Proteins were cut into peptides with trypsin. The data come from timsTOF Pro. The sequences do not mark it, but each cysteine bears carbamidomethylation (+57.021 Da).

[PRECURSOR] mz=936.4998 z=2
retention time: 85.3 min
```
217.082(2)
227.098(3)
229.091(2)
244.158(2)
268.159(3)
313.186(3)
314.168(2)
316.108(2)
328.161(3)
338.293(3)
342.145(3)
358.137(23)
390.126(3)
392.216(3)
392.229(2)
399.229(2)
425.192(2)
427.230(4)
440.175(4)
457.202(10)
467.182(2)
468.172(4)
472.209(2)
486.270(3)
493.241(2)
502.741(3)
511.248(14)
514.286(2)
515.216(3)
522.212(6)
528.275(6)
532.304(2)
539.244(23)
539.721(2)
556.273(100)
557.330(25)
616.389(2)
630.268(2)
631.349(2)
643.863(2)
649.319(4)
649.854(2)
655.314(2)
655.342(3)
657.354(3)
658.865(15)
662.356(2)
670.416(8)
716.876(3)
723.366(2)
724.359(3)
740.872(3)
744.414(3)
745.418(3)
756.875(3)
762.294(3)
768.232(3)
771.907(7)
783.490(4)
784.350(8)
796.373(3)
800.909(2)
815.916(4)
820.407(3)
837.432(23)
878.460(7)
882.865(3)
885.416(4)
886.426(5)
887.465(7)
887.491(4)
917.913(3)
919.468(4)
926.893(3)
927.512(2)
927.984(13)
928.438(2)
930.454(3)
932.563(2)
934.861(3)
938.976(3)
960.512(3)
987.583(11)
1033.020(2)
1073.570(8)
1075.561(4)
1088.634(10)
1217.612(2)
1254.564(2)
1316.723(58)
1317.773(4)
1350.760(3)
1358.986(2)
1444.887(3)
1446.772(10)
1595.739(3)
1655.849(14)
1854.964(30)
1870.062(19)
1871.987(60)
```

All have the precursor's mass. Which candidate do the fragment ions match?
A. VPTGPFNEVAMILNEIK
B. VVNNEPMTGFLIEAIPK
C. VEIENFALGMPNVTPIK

VVNNEPMTGFLIEAIPK, candidate B.

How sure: confident
Identified fragments: 556.27 [b5], 1871.99 [precursor], 1316.72 [y12], 557.33 [y5], 837.43 [y15^2+], 358.14 [internal-NNE], 539.24 [b5-17], 658.87 [y12^2+], 1655.85 [y15-18], 927.98 [precursor-17^2+], 987.58 [y9], 1088.63 [y10], 457.20 [internal-VNNE], 670.42 [y6], 784.35 [b7], 771.91 [y14-17^2+], 878.46 [y16-17^2+], 528.28 [a5], 427.23 [b4], 783.49 [y7], 885.42 [b8], 313.19 [b3], 328.16 [internal-VNN], 927.51 [precursor-18^2+], 649.85 [y12-18^2+]